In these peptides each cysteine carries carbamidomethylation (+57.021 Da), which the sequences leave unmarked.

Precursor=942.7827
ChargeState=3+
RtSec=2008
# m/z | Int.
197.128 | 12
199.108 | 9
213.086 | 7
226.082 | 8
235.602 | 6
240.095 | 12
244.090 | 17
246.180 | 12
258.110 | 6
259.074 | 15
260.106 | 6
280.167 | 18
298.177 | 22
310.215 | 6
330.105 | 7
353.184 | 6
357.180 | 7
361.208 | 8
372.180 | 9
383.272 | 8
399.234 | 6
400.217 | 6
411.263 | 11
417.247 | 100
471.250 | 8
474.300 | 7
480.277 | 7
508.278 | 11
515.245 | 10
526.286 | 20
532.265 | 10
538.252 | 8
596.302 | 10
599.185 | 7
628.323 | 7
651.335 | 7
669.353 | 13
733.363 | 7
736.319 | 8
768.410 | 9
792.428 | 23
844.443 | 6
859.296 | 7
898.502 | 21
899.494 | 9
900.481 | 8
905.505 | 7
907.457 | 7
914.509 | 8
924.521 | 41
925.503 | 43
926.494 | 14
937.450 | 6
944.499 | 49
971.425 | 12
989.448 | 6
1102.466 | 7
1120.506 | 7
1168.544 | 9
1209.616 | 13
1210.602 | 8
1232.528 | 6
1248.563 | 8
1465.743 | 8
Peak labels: 246.180 [y2], 361.208 [y3], 474.300 [y4], 1209.616 [y10], 989.448 [b8], 1248.563 [b10], 1120.506 [b18++], 596.302 [y10-H2O++], 259.074 [b2-H2O], 971.425 [b8-H2O], 1102.466 [b9-H2O], 1168.544 [b19-NH3++]
Candidate: EM(ox)AEIRDQMQQQLSDYEQLLDVK
Assignment confidence: 0.90
Explained intensity: 14%
Protein: Lamin-B1 (Lmnb1, P14733)
Residues: 346-368
Organism: Mus musculus

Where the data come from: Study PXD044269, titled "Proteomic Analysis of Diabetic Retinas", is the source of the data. The sample originates from Mus musculus. Retina lysates in T-PER, SDS-PAGE with lanes cut into 3 fractions, in-gel trypsin digestion; nano-LC on a C18 column coupled to a Q Exactive HF-X, top-18 data-dependent MS2. The sample: strain: C57BL/6J; material: retina; extract: global proteome (no glycan enrichment). The peptides come from proteins digested with trypsin. Peptides were fragmented with HCD.